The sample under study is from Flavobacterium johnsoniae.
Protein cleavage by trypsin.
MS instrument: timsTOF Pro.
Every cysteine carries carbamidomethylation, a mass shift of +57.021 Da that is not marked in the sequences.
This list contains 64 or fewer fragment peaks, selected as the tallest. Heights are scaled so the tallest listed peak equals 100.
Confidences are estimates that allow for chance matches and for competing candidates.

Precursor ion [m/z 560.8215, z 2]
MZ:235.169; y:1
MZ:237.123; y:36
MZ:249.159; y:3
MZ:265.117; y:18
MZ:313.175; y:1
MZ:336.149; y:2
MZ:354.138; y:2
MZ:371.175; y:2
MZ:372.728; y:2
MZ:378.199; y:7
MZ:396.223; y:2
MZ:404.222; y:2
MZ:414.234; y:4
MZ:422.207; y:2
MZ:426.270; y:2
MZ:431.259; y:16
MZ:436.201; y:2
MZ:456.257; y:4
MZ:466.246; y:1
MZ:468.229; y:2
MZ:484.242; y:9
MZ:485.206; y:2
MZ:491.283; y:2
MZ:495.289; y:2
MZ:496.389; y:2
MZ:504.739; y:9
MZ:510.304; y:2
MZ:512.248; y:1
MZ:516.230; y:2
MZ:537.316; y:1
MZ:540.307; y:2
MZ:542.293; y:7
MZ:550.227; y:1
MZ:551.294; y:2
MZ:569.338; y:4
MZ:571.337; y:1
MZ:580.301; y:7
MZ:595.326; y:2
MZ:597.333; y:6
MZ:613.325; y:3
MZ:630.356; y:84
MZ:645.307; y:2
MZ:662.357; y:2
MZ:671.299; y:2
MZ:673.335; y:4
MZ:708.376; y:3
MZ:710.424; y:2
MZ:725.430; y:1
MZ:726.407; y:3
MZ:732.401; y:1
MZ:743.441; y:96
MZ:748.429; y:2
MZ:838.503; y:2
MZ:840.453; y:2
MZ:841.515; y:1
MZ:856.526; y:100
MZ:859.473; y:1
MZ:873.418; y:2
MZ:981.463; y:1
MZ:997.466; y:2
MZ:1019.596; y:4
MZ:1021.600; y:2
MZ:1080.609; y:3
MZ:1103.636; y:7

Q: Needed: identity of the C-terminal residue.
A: K = lysine.

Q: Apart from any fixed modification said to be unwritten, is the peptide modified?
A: None to report.

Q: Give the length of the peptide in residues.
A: Residues: 10.

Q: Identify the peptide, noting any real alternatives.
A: TYIIAQNGLK
How sure: 0.99

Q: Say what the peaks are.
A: 237.123 (a2), 265.117 (b2), 378.199 (b3), 414.234 (y4-NH3), 426.270 (int. IIAQ), 431.259 (y4), 491.283 (b4), 510.304 (y9^2), 542.293 (y5-NH3), 613.325 (y6-NH3), 630.356 (y6), 726.407 (y7-NH3), 743.441 (y7), 856.526 (y8), 1019.596 (y9)

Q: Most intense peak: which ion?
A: m/z 856.526 corresponds to y8, i.e. the last 8 residues (IIAQNGLK), charge 1+.

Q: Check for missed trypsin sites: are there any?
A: No.

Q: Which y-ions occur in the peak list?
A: y4, y6, y7, y8 and y9.